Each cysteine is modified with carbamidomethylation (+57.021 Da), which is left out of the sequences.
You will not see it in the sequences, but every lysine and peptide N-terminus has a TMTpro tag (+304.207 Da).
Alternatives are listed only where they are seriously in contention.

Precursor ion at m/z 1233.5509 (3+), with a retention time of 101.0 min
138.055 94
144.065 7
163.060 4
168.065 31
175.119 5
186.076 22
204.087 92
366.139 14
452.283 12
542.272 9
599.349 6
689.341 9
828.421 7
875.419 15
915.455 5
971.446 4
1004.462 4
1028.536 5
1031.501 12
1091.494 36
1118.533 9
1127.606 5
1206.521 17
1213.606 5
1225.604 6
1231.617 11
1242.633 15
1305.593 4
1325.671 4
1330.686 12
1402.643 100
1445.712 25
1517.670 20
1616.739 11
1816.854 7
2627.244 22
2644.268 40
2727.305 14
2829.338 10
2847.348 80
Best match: FFN(HexNAc2Hex4)DSIVDPVDSEWFGFYR
Confidence: 90%
Chemical formula: C160[13C]7H237N27[15N]2O65
Bonds covered: 15 of 18
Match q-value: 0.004
Protein match: Palmitoyl-protein thioesterase 1 (Ppt1, P45479)
Protein positions: 230-248
Protein's organism: Rattus norvegicus
Residues whose order the peaks leave open: N3-D4, G16-Y18
Ions assigned:
138.055 94 oxonium HexNAc fragment
144.065 7 oxonium HexNAc fragment
163.060 4 unknown
168.065 31 oxonium HexNAc-2H2O
175.119 5 y(1)
186.076 22 oxonium HexNAc-H2O
204.087 92 oxonium HexNAc
366.139 14 oxonium HexHexNAc
452.283 12 b(1)
542.272 9 y(4)
599.349 6 b(2)
689.341 9 y(5)
828.421 7 b(4)
875.419 15 y(6)
915.455 5 b(5)
971.446 4 unknown
1004.462 4 y(7)
1028.536 5 b(6)
1031.501 12 unknown
1091.494 36 y(8)
1118.533 9 unknown
1127.606 5 b(7)
1206.521 17 y(9)
1213.606 5 unknown
1225.604 6 b(8)-NH3
1231.617 11 unknown
1242.633 15 b(8)
1305.593 4 y(10)
1325.671 4 unknown
1330.686 12 unknown
1402.643 100 y(11)
1445.712 25 unknown
1517.670 20 y(12)
1616.739 11 y(13)
1816.854 7 y(15)
2627.244 22 unknown
2644.268 40 Y0
2727.305 14 unknown
2829.338 10 unknown
2847.348 80 Y1

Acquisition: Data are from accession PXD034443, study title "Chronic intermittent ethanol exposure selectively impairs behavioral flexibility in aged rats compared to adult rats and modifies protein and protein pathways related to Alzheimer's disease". Taxonomy: Rattus norvegicus. Sample conditions: material: hippocampus; time: aged (70 weeks old at start); tmt mix: ethanol gavage and water gavage rats; fraction: 2. The proteins underwent trypsin digestion. The measurements were made on Q Exactive HF.